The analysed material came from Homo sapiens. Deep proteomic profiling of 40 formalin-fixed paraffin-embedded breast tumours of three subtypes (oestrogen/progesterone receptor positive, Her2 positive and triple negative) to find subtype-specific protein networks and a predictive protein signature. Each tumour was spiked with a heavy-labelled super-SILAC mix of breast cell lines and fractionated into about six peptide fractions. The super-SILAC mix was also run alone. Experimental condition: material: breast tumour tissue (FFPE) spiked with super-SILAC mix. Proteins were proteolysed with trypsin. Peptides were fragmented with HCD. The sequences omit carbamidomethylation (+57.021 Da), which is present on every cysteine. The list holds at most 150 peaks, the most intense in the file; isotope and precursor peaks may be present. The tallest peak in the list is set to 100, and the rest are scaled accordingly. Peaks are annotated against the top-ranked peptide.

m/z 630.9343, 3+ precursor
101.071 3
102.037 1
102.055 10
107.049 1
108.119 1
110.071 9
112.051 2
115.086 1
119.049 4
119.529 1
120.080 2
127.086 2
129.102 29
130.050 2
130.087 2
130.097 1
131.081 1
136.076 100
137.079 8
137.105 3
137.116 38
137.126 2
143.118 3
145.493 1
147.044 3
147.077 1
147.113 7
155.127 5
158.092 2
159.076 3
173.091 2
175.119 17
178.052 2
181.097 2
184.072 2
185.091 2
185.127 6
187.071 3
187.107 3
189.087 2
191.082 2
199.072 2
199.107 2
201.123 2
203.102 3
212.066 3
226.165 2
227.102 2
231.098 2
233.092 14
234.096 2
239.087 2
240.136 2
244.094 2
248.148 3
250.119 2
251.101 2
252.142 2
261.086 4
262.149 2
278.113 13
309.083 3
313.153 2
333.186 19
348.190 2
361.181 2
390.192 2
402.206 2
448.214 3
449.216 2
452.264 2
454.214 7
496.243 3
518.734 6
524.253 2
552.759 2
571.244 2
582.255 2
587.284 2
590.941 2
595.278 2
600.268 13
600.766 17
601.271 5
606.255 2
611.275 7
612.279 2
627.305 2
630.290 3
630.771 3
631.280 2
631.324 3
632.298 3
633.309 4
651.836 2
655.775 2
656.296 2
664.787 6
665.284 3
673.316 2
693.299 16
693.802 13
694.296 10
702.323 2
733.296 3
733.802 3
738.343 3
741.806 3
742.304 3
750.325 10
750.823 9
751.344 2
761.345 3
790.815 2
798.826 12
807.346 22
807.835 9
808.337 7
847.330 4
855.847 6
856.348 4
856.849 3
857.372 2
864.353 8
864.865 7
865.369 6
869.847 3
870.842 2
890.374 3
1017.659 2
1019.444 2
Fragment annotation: 102.055 immonium E; 131.081 internal AS-CO; 136.076 immonium Y; 137.079 immonium Y M+1; 158.092 y1-NH3; 159.076 internal AS; 175.119 y1; 187.071 internal GE; 250.119 a2; 261.086 b2-NH3; 262.149 y2; 278.113 b2; 333.186 y3; 448.214 y4; 449.216 y4 M+1; 454.214 y8 2+; 518.734 y9 2+; 587.284 y5-NH3; 600.268 y10 2+; 600.766 y10 2+ M+1; 601.271 y10 2+ M+2; 655.775 y11-H2O 2+; 664.787 y11 2+; 665.284 y11 2+ M+1; 693.299 y12 2+; 693.802 y12 2+ M+1; 741.806 y13-NH3 2+; 742.304 y13-NH3 2+ M+1; 750.325 y13 2+; 750.823 y13 2+ M+1; 761.345 y7-NH3; 798.826 y14-NH3 2+; 807.346 y14 2+; 855.847 y15-NH3 2+; 856.348 y15-NH3 2+ M+1; 856.849 y15-NH3 2+ M+2; 864.353 y15 2+; 1019.444 y9-NH3
Rank 1: YNNNGEYEESSRDASR, probability 0.99
Modified residues: none | Precursor error: +1.8 ppm | Backbone bonds with an ion: 12 of 15 | From protein: Phosphatidylinositol 3,4,5-trisphosphate-dependent Rac exchanger 1 protein (PREX1, Q8TCU6) | Neutral mass: 1889.781 Da